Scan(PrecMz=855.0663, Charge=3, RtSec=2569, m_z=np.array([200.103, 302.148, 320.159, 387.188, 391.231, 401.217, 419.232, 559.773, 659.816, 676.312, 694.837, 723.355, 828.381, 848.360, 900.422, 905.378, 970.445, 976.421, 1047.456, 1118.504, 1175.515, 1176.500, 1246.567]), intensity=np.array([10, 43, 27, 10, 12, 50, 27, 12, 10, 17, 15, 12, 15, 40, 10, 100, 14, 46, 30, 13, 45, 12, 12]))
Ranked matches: {"FATVPTGGASSAAAGAAGAAAGGDAAEEEK": 0.90}
Modifications: none
Elemental formula: C106H167N31O43
Precursor error: -2.5 ppm
Share of listed intensity explained: 83%
Bond coverage: 10 of 29
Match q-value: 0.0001
Precursor neutral mass: 2562.177 Da
Residues whose order the peaks leave open: F1-T3, P5-A16, G23-D24, A25-K30
Peak labels: 676.312 (y6) | 848.360 (y8 +GD) | 905.378 (y9 +G) | 976.421 (y10 +A) | 1047.456 (y11 +A) | 1118.504 (y12 +A) | 1175.515 (y13 +G) | 1246.567 (y14 +A) | 320.159 (b3 +FAT) | 419.232 (b4 +V) | 387.188 (y3-H2O) | 302.148 (b3-H2O) | 401.217 (b4-H2O) | 391.231 (a4) | 200.103 (internal AAG)

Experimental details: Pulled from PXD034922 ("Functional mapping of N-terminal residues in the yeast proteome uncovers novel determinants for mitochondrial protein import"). Organism of origin: Saccharomyces cerevisiae. The study tests whether N-terminal acetyltransferases NatA, NatB and NatC bind translating ribosomes that make specific sets of proteins, especially mitochondrial precursors for NatC. Protein A-tagged catalytic subunits (Ard1p, Nat3p, Mak3p) were immunoprecipitated by selective translating ribosome affinity purification, with an untagged strain as control. Co-purified proteins were identified by label-free LC-MS/MS in two independent experiments. Recorded for this sample: strain: BY4741; material: cells; genotype: ARD1-protein A tagged; treatment: bait Ard1p (NatA); extract: IgG affinity purification of translating ribosomes (sel-TRAP). Digest: trypsin. The mass spectrometer used was Q Exactive, with HCD as the fragmentation method.